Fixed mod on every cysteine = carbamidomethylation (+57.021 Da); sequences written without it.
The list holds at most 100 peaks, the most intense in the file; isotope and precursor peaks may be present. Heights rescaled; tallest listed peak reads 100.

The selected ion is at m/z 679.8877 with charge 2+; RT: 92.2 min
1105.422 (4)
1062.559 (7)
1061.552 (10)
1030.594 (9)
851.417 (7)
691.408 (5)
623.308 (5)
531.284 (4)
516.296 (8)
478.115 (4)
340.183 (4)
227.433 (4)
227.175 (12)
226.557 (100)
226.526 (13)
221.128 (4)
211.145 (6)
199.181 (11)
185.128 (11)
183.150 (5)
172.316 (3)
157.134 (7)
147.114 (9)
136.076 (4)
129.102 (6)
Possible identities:
  ALLPLLDSFGNAK, probability 0.90
Modifications: none | Chemical formula: C63H103N15O18 | Monoisotopic mass: 1357.7606 Da | Error: +0.2 ppm | Backbone bonds with an ion: 5 of 12 | From protein: chitin synthase (FOMPIDRAFT_72097, S8ECB2) | Observed mass: 1357.761 Da | Order not fixed by the main ion series: A1-L2, P4-L5, L6-D7, S8-A12
Matched peaks:
129.102	y1-H2O
147.114	y1
157.134	a2
185.128	b2
531.284	y10 2+
623.308	y6
851.417	y8
1061.552	y10
1062.559	y10 isotope

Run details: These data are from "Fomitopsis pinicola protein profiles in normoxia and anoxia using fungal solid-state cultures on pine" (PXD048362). Sample organism: Fomitopsis pinicola. Proteins were digested with trypsin. Mass spectrometer used: Orbitrap Exploris 480.